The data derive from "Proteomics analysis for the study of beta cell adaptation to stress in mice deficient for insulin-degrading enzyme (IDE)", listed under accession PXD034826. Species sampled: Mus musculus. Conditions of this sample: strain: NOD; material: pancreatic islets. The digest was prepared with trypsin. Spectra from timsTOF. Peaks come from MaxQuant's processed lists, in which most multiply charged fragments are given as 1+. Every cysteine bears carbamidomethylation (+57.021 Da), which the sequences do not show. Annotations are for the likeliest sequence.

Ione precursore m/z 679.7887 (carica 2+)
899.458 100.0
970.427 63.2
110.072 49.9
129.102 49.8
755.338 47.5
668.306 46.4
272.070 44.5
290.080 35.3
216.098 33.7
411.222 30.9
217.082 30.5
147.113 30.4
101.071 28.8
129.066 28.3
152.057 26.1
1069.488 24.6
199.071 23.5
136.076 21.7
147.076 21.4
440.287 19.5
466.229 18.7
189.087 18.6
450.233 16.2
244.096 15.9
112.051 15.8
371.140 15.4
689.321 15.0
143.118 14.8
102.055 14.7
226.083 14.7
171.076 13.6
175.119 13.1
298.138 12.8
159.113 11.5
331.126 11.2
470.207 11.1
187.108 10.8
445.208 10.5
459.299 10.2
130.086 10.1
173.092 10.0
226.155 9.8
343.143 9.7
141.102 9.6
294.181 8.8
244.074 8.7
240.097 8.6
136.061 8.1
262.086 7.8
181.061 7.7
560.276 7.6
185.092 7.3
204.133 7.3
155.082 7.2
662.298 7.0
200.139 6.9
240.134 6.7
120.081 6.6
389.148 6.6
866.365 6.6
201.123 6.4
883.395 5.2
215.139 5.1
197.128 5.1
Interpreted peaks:
y1 147.113
y3 470.207
y5 668.306
y6 755.338
y7 883.395
y8 970.427
y9 1069.488
b2 290.080
b3 389.148
y1-H2O 129.102
y1-NH3 130.086
y7-NH3 866.365
b2-H2O 272.070
b3-H2O 371.140
a1 102.055
a2 262.086
Q immonium 101.071
Y immonium 136.076
Best match: ECVSQSPTCYK
Confidence: 0.99
Formula: C55H87N15O21S2
Calculated mass: 1357.5642 Da
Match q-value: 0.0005
Observed mass: 1357.563 Da
Stretches of unproven order: E1-C2, P7-T8, C9-Y10